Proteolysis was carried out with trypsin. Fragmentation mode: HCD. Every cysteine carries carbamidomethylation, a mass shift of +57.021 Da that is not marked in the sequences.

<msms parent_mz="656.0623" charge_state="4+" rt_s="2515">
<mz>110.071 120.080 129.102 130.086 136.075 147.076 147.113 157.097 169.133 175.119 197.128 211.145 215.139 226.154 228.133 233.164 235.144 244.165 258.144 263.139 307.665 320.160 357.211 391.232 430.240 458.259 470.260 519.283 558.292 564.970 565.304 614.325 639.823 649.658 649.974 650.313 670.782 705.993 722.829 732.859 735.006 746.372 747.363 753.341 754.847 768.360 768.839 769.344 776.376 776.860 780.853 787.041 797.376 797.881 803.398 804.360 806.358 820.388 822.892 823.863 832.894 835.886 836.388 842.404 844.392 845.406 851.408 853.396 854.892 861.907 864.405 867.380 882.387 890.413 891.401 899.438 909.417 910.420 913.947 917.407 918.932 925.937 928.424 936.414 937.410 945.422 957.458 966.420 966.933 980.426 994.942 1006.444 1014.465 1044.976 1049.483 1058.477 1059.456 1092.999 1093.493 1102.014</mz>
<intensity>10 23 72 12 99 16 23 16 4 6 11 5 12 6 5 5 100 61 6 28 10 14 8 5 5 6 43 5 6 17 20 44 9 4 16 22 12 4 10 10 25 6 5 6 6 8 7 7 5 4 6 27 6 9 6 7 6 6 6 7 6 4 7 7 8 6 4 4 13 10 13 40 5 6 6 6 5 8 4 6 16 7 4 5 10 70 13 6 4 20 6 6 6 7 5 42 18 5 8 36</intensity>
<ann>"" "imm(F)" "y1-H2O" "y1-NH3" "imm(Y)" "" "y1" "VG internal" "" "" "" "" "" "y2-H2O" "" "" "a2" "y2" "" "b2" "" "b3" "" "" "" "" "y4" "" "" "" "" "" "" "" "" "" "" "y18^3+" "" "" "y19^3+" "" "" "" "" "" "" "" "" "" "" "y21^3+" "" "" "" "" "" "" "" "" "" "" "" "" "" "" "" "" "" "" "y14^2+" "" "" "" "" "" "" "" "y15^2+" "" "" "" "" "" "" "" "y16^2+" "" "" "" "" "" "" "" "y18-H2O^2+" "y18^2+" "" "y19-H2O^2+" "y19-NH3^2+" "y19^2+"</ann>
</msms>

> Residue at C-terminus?
K (lysine).

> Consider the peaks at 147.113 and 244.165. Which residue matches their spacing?
A residue mass of 97.053, that of proline (P), matches the observed gap of 97.052.

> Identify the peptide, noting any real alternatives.
YVGVSSDSVGGFRYNERYDPEPK (prob. 99%)

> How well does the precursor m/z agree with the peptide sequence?
Theoretical m/z 656.0621; mass error +0.3 ppm.

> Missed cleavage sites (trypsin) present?
2 in total, after R13 and R17.

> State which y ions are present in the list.
y1, y2, y4, y14, y15, y16, y18, y19 and y21.